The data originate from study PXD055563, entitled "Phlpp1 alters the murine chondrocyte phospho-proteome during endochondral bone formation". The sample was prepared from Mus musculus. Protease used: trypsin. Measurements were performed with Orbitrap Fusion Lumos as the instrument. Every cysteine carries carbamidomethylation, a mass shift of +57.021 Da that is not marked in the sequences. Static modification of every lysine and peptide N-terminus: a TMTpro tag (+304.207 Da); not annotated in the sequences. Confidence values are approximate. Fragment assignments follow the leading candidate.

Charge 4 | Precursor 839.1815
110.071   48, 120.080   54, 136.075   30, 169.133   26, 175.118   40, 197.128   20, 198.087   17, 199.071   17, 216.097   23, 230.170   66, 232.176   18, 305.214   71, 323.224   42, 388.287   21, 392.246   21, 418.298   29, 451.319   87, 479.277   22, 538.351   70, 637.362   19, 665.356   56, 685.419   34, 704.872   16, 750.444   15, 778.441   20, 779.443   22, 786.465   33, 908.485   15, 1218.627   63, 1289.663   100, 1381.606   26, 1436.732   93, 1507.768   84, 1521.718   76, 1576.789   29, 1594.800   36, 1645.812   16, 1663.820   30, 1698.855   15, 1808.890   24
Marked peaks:
ion	m/z
y1	451.32
y2	538.35
y3	685.42
y4	786.47
b1	418.30
b7	1218.63
b8	1289.66
b9	1436.73
b10	1507.77
b11	1594.80
b11-H2O	1576.79
b12-H2O	1663.82
internal SQ-H2O	198.09
internal SQ	216.10
imm(F)	120.08
intact tag	305.21
Best candidate: LQREEEEAFASSQSSQGAQSLTFSK
Confidence in the match: 90%
Other candidates: none
Chemical formula: C131[13C]14H231N35[15N]4O51
Monoisotopic mass: 3352.7032 Da
Precursor mass error: -1.9 ppm
Matched intensity: 55%
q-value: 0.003
Species: Mus musculus
Stretches of unproven order: Q2-E7, S12-L21